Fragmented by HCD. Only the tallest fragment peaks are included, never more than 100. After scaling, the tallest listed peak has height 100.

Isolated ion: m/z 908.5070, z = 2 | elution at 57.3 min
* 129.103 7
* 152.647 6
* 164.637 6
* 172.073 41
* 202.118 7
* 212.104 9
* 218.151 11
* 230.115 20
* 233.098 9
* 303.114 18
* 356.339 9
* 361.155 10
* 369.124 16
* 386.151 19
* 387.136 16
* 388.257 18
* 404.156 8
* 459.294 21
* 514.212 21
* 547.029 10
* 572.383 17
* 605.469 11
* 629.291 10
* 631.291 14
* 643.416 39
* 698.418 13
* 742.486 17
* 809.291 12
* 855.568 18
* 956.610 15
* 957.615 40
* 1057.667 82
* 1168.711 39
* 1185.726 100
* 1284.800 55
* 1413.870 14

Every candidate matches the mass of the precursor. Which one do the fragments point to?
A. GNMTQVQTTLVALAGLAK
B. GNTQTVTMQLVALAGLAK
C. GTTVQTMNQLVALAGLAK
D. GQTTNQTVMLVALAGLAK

The answer is GNMTQVQTTLVALAGLAK, option A.

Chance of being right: 99%
Peak identities: {"y1-H2O": 129.103, "b2": 172.073, "int. TQ-CO": 202.118, "int. TQ-H2O": 212.104, "y2": 218.151, "int. TQ": 230.115, "int. MT": 233.098, "b3": 303.114, "int. MTQ": 361.155, "b4-H2O": 386.151, "b4-NH3": 387.136, "y4": 388.257, "y5": 459.294, "b5-H2O": 514.212, "y6": 572.383, "b6": 631.291, "y7": 643.416, "y14-NH3++": 698.418, "y8": 742.486, "y9": 855.568, "y10": 956.610, "y11": 1057.667, "y12": 1185.726, "y13": 1284.800}